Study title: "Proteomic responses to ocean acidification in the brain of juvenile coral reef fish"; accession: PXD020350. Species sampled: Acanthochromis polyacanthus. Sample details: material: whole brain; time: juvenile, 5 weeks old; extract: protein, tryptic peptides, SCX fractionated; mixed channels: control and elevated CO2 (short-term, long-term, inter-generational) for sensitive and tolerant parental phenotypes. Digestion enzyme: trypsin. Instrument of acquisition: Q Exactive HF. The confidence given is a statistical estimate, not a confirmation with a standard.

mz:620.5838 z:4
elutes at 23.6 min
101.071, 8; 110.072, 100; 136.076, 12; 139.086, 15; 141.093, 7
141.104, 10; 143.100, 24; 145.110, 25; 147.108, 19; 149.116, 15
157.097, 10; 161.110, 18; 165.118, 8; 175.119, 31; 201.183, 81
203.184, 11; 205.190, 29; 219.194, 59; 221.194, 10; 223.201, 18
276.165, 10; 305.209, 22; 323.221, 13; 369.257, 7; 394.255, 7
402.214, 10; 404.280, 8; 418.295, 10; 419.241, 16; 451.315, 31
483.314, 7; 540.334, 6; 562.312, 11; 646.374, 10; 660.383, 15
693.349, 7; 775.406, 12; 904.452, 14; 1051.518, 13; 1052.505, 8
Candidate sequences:
1. [iTRAQ8plex]-K[iTRAQ8plex]IDNPDHFEDLQPFR (confidence 0.99)
Molecular formula: C98[13C]14H171N29[15N]2O32
Calculated mass: 2478.3117 Da
Precursor mass error: -2.3 ppm
Backbone bonds with an ion: 10 of 14
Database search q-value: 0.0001
Source protein: Calmegin (A0A3Q1FZ84)
Protein positions: 438-452
Protein's organism: Acanthochromis polyacanthus
Peak identities:
mz,ion
110.072,imm. H
175.119,y1
419.241,y3
660.383,y5
904.452,y7
1051.518,y8
775.406,y6
646.374,b6^2+
402.214,y3-NH3
101.071,imm. Q
483.314,b3^2+
369.257,b1^2+
540.334,b4^2+